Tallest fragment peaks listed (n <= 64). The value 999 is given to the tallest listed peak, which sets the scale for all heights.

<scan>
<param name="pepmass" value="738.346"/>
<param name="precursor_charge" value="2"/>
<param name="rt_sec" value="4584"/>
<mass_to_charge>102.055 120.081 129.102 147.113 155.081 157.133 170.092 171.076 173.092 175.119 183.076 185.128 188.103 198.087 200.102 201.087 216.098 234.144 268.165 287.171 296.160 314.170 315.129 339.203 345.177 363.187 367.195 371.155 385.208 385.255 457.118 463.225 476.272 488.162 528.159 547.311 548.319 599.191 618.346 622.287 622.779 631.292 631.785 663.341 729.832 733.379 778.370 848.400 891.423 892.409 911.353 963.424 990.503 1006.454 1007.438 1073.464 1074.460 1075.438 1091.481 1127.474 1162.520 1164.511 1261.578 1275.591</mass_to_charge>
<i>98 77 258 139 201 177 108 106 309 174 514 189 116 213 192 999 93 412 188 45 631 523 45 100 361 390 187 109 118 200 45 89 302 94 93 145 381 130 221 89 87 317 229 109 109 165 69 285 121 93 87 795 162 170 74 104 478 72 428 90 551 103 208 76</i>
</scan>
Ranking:
1. EALAQDDDAAIESK	0.99
PTMs: none
Theoretical neutral mass: 1474.6787 Da
Explained intensity: 66%
Backbone bonds with an ion: 12 of 13
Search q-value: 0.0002
Residues whose order the peaks leave open: E1-A2
Interpreted peaks: a1 at 102.06; y1-H2O at 129.10; y1 at 147.11; internal-AL-CO at 157.13; a2 at 173.09; b2-H2O at 183.08; internal-AL at 185.13; internal-AQ at 200.10; b2 at 201.09; y2 at 234.14; b3-H2O at 296.16; b3 at 314.17; internal-AQD at 315.13; y3-H2O at 345.18; y3 at 363.19; y7^2+ at 367.20; b4 at 385.21; y4 at 476.27; y5 at 547.31; y6 at 618.35; p-NH3^2+ at 729.83; y7 at 733.38; y8 at 848.40; y9 at 963.42; y10-H2O at 1073.46; y10-NH3 at 1074.46; y10 at 1091.48; y11 at 1162.52; y12 at 1275.59

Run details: The sample analysed here came from Phormidium sp. OSCR. The sample: material: cell pellet; treatment: 13C-bicarbonate (2% 13C); setting: stirred photobioreactor, 16:8 h light:dark. Cleavage enzyme: trypsin. Instrument: Q Exactive; fragmentation: HCD.